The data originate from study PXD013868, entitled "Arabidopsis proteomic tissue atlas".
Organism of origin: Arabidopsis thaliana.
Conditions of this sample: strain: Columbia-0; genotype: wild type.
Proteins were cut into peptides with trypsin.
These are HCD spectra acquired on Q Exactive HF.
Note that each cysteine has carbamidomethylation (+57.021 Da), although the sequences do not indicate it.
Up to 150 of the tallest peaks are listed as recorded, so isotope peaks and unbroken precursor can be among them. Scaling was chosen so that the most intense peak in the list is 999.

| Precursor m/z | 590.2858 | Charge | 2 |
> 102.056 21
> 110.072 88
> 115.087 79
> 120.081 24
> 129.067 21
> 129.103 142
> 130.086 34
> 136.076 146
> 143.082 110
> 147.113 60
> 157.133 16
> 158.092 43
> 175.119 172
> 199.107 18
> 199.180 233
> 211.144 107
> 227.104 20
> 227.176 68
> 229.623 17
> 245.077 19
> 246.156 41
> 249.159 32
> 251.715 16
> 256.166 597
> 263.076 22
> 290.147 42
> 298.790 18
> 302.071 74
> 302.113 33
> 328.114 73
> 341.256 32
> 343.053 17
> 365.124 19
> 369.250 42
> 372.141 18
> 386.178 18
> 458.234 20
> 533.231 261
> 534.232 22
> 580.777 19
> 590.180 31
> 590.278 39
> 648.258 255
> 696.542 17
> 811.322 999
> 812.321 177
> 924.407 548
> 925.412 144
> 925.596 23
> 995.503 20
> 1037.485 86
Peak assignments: 175.12 is y1 +R, 290.15 is y2 +D, 533.23 is y4 +NE, 648.26 is y5 +D, 811.32 is y6 +Y, 924.41 is y7 +I, 1037.49 is y8 +I, 143.08 is b2 +AA, 256.17 is b3 +I, 369.25 is b4 +I, 158.09 is y1-NH3, 115.09 is a2, 341.26 is a4, 199.18 is internal II-CO, 227.18 is internal II, 245.08 is internal ED, 102.06 is imm. E, 136.08 is imm. Y, 534.23 is y4 isotope, 812.32 is y6 isotope, 925.41 is y7 isotope
Candidate sequences:
1. AAIIYDNEDR (confidence 99%)
Mods: none
Chemical formula: C50H78N14O19
Theoretical neutral mass: 1178.5568 Da
Matched intensity: 79%
Precursor neutral mass: 1178.557 Da